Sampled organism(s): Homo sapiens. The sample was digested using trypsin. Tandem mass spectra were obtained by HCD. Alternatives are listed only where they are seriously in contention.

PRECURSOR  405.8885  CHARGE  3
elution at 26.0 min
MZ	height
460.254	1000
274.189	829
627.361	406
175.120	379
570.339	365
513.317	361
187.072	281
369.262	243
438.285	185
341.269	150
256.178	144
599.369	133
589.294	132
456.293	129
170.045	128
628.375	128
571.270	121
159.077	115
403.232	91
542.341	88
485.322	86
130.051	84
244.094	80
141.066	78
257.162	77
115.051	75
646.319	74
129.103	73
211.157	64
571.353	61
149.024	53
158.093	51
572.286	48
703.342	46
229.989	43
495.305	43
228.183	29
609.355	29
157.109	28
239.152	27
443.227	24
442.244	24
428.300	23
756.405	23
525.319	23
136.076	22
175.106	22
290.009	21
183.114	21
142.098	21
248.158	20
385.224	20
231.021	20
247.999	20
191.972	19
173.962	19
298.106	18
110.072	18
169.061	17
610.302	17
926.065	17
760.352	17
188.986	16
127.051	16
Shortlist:
- RVISGGGEGEVR (99%)
Modifications: none; Theoretical neutral mass: 1214.6367 Da; Precursor error: +5.7 ppm; Intensity explained: 83%; Backbone bonds with an ion: 10 of 11; Precursor neutral mass: 1214.644 Da; Order not shown by the fragments: R1-V2
Peak labels: 460.254 is y(4), 274.189 is y(2), 627.361 is b(7), 175.120 is y(1), 570.339 is b(6), 513.317 is b(5), 187.072 is internal GE, 369.262 is b(3), 438.285 is b(4)-H2O, 341.269 is a(3), 256.178 is b(2), 599.369 is a(7), 589.294 is y(5), 456.293 is b(4), 159.077 is internal GE-CO, 403.232 is y(3), 542.341 is a(6), 485.322 is a(5), 244.094 is internal GGE, 257.162 is b(5)++, 115.051 is internal GG, 646.319 is y(6), 158.093 is y(1)-NH3, 703.342 is y(7), 495.305 is b(5)-H2O, 228.183 is a(2), 609.355 is b(7)-H2O, 157.109 is y(1)-H2O, 239.152 is b(2)-NH3, 443.227 is y(4)-NH3, 442.244 is y(4)-H2O, 428.300 is a(4), 756.405 is b(8), 248.158 is b(5)-H2O++, 385.224 is y(3)-H2O, 169.061 is internal GE-H2O